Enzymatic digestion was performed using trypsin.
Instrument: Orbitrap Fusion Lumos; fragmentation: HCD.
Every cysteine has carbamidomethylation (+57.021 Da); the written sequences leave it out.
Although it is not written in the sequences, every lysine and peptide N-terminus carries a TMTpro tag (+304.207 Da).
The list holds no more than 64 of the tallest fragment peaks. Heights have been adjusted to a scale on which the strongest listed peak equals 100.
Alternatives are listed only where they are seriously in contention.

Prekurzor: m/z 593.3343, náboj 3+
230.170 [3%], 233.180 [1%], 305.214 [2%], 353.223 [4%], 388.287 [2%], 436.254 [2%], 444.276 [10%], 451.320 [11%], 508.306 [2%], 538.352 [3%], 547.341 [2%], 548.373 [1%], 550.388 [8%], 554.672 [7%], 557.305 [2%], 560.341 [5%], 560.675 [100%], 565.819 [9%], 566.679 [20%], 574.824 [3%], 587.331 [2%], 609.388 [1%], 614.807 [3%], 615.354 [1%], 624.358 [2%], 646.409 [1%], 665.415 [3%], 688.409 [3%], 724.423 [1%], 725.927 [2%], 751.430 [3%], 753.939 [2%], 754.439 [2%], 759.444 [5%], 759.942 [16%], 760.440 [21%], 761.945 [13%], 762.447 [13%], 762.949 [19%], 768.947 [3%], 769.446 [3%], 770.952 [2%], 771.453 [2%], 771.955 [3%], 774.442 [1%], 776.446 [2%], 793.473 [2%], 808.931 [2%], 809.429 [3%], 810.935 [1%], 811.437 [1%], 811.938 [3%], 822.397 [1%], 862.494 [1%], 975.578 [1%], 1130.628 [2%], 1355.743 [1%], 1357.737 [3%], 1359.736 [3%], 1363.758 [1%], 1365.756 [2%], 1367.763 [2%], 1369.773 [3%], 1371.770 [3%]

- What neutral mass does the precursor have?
  Computed: 1776.981 Da. Method: (m/z − 1.00728) × 3.

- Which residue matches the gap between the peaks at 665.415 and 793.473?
  The peaks are 128.058 apart, matching glutamine (Q) with residue mass 128.059.

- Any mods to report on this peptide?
  Yes, this peptide carries phosphorylation on S5.

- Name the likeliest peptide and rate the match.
  * MLRLS(ph)QDVK: 99%

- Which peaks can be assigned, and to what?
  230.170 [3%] n/a, 233.180 [1%] n/a, 305.214 [2%] whole tag, 353.223 [4%] b3++, 388.287 [2%] n/a, 436.254 [2%] b1, 444.276 [10%] b5-H3PO4++, 451.320 [11%] y1, 508.306 [2%] b6-H3PO4++, 538.352 [3%] n/a, 547.341 [2%] n/a, 548.373 [1%] n/a, 550.388 [8%] y2, 554.672 [7%] n/a, 557.305 [2%] n/a, 560.341 [5%] n/a, 560.675 [100%] precursor-H3PO4+++, 565.819 [9%] b7-H3PO4++, 566.679 [20%] n/a, 574.824 [3%] n/a, 587.331 [2%] precursor-H2O+++, 609.388 [1%] n/a, 614.807 [3%] b7++, 615.354 [1%] b8-H3PO4++, 624.358 [2%] n/a, 646.409 [1%] n/a, 665.415 [3%] y3, 688.409 [3%] b3-NH3, 724.423 [1%] n/a, 725.927 [2%] n/a, 751.430 [3%] n/a, 753.939 [2%] n/a, 754.439 [2%] n/a, 759.444 [5%] n/a, 759.942 [16%] n/a, 760.440 [21%] n/a, 761.945 [13%] n/a, 762.447 [13%] n/a, 762.949 [19%] n/a, 768.947 [3%] n/a, 769.446 [3%] n/a, 770.952 [2%] n/a, 771.453 [2%] n/a, 771.955 [3%] n/a, 774.442 [1%] n/a, 776.446 [2%] y4-NH3, 793.473 [2%] y4, 808.931 [2%] n/a, 809.429 [3%] n/a, 810.935 [1%] n/a, 811.437 [1%] n/a, 811.938 [3%] n/a, 822.397 [1%] n/a, 862.494 [1%] y5-H3PO4, 975.578 [1%] y6-H3PO4, 1130.628 [2%] b7-H3PO4, 1355.743 [1%] n/a, 1357.737 [3%] n/a, 1359.736 [3%] n/a, 1363.758 [1%] n/a, 1365.756 [2%] n/a, 1367.763 [2%] n/a, 1369.773 [3%] n/a, 1371.770 [3%] n/a

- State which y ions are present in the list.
  y1, y2, y3 and y4.

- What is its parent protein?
  Kinesin-like protein KIF20B (KIF20B, Q96Q89), residues 299 to 307.

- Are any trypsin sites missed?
  1: after R3.

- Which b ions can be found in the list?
  b1, b3 and b7.